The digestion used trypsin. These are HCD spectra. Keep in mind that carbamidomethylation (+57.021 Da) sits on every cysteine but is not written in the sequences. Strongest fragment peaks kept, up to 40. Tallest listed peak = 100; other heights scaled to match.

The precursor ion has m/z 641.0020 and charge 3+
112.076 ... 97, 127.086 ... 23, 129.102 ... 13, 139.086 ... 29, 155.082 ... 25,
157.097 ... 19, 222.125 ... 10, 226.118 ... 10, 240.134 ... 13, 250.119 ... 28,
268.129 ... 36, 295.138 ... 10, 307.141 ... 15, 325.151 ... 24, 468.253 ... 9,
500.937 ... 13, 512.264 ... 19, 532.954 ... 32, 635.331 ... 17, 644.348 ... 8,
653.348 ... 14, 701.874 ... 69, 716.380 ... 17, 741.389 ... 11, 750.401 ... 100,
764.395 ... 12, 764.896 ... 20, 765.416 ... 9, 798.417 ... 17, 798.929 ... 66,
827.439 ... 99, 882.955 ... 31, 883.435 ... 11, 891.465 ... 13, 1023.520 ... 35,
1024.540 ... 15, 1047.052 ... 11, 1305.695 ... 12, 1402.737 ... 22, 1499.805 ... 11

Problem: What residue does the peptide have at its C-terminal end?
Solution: Lysine, written K.

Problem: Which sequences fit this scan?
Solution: (ac)-PQGPPPPGKPQGPPAQGGSK
Confidence in the match: very strong
Alternatives: none close

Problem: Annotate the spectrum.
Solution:
| m/z | ion |
|---|---|
| 741.389 | y8 |
| 798.417 | y9 |
| 1023.520 | y11 |
| 512.264 | y11^2 |
| 1305.695 | y14 |
| 653.348 | y14^2 |
| 1402.737 | y15 |
| 701.874 | y15^2 |
| 1499.805 | y16 |
| 750.401 | y16^2 |
| 798.929 | y17^2 |
| 532.954 | y17^3 |
| 827.439 | y18^2 |
| 891.465 | y19^2 |
| 268.129 | b2 |
| 325.151 | b3 |
| 129.102 | y1-H2O |
| 882.955 | y19-NH3^2 |
| 250.119 | b2-H2O |
| 307.141 | b3-H2O |
| 112.076 | a1 |
| 240.134 | a2 |
| 635.331 | precursor-NH3^3 |
| 127.086 | int GP-CO |
| 155.082 | int GP |
| 226.118 | int PQ |